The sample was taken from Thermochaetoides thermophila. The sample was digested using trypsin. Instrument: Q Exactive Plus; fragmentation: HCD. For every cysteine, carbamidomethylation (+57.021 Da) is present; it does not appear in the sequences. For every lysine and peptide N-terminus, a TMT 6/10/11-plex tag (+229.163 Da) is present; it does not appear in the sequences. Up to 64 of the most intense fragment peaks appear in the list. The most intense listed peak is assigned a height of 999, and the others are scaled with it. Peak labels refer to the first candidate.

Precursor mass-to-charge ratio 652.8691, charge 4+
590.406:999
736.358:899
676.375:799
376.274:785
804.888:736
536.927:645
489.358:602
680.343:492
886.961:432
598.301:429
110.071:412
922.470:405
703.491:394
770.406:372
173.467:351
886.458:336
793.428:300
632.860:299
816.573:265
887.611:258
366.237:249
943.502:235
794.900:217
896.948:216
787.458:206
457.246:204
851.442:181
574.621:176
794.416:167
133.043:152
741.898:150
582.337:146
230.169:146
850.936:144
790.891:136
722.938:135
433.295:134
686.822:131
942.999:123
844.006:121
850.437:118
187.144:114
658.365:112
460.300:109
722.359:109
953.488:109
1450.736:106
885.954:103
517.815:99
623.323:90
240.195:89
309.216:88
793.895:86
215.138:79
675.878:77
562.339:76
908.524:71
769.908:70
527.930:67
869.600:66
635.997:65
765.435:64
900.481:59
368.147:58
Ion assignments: 590.406 = y3; 376.274 = y1; 804.888 = b12++; 489.358 = y2; 680.343 = b4; 110.071 = immonium H; 922.470 = b6; 703.491 = y4; 793.428 = b5; 816.573 = y5; 887.611 = y6; 896.948 = b14++; 787.458 = y12++; 230.169 = tag ion; 722.938 = y11++; 844.006 = y13++; 187.144 = LT-CO internal; 953.488 = b15++; 623.323 = b3; 215.138 = LT internal; 908.524 = y14++; 869.600 = y6-H2O; 765.435 = a5
Best match: YTEGLELEDAVHIALLTLK with a sodium ion in place of a proton (+21.982 Da) (unlocalised)
Assignment confidence: 0.90
Runners-up: -
From protein: Proteasome subunit alpha type (CTHT_0013890, G0S1K1)
Location: 212-230